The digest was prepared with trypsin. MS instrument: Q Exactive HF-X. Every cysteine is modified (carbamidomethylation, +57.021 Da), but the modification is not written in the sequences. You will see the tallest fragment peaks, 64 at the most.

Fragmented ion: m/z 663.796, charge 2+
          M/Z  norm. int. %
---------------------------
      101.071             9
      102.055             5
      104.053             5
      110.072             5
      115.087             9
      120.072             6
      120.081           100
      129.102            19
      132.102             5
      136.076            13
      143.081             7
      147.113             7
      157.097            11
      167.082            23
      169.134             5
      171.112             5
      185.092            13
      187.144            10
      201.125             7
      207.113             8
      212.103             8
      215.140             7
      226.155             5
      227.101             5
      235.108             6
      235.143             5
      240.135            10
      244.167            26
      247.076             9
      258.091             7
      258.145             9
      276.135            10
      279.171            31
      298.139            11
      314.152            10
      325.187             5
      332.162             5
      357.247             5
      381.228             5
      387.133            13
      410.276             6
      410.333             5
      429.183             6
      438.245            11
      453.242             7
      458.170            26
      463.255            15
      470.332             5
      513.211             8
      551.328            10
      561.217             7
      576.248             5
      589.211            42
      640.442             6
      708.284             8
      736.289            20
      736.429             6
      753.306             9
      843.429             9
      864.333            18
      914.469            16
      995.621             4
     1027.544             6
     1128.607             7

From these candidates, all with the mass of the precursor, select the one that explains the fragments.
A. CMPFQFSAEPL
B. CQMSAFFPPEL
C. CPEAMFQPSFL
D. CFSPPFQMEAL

CPEAMFQPSFL, candidate C. Count the b and y ions that match: 1 for A, 1 for B, 8 for C and 1 for D.

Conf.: 99%
Fragment assignments:
ion	m/z
immonium Q	101.071
immonium E	102.055
immonium M	104.053
immonium F	120.081
y1	132.102
b2	258.091
y2	279.171
int(PEA)	298.139
int(PSF-H2O)	314.152
int(PSF)	332.162
b3	387.133
int(PEAM)	429.183
b4	458.170
y4	463.255
a5	561.217
int(PEAMF)	576.248
b5	589.211
b7	864.333